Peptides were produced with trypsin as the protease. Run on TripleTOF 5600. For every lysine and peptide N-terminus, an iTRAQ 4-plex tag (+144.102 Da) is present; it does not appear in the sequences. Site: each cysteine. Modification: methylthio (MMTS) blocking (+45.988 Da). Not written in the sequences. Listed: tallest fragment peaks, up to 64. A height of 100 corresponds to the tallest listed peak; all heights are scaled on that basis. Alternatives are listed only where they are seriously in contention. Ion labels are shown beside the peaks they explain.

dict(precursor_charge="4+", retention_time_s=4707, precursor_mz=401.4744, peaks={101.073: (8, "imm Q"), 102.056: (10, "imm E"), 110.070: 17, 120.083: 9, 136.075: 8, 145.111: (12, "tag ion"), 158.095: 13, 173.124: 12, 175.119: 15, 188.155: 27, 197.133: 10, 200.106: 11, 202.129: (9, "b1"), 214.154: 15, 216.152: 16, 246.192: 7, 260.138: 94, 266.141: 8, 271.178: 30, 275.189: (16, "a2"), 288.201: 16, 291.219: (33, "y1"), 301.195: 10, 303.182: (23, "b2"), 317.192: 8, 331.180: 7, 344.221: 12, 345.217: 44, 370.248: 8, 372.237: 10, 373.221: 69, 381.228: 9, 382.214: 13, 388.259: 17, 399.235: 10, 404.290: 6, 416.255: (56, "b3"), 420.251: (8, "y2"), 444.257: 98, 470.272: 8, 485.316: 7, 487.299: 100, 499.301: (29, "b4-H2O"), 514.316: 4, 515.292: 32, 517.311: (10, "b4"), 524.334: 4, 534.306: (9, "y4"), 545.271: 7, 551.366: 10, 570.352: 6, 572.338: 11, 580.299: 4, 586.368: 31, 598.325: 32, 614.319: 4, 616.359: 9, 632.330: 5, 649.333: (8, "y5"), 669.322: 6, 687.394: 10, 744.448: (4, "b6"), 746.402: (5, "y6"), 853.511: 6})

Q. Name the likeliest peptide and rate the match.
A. GTLTVQLPDGGEK
Estimated confidence: confident
Runners-up: none found

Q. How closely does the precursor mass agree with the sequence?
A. Theory gives m/z 401.4790; the error is then -11.4 ppm.

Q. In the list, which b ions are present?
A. b1, b2, b3, b4 and b6.

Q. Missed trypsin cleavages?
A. Missed cleavages: none.

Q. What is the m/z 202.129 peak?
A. The peak at m/z 202.129 is b1: the first residue (G), charge 1+.